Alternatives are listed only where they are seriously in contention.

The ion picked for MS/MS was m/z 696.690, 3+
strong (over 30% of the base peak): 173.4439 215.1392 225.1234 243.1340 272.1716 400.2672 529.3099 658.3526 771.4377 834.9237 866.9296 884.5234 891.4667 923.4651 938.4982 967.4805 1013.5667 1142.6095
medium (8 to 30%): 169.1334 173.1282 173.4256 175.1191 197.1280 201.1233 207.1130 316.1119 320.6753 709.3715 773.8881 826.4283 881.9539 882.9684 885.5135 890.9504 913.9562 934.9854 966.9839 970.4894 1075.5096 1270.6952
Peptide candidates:
1. (ac)-LSLGEEM(ox)KEEIIEEKPR - 0.90
PTMs: acetylation on the N-terminus and oxidation on M7 | Formula: C89H150N22O33S | Calculated monoisotopic mass: 2087.0456 Da | Intensity explained: 77% | Bonds covered: 15 of 16 | Source protein: ATP-dependent RNA helicase CshA (CD630_07610, Q189V7) | Position in protein: 426-442 | Order not shown by the fragments: G4-E5
Assignments: y1 at 175.1191 | y2 at 272.1716 | y3 at 400.2672 | y4 at 529.3099 | y5 at 658.3526 | y6 at 771.4377 | y7 at 884.5234 | y8 at 1013.5667 | y9 at 1142.6095 | y10 at 1270.6952 | y11++ at 709.3715 | y12++ at 773.8881 | y14++ at 866.9296 | y15++ at 923.4651 | y16++ at 966.9839 | b2 at 243.1340 | b9 at 1075.5096 | y5-H2O++ at 320.6753 | y14-CH4SO++ at 834.9237 | y15-CH4SO++ at 891.4667 | y16-CH4SO++ at 934.9854 | b2-H2O at 225.1234 | a2 at 215.1392 | SL-CO internal at 173.1282 | SL internal at 201.1233 | GEE internal at 316.1119 | y16++ iso1 at 967.4805

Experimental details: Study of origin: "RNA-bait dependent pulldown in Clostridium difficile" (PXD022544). The analysed material came from Clostridioides difficile 630. The sample was digested using trypsin. Spectra were recorded on Orbitrap Fusion using HCD fragmentation.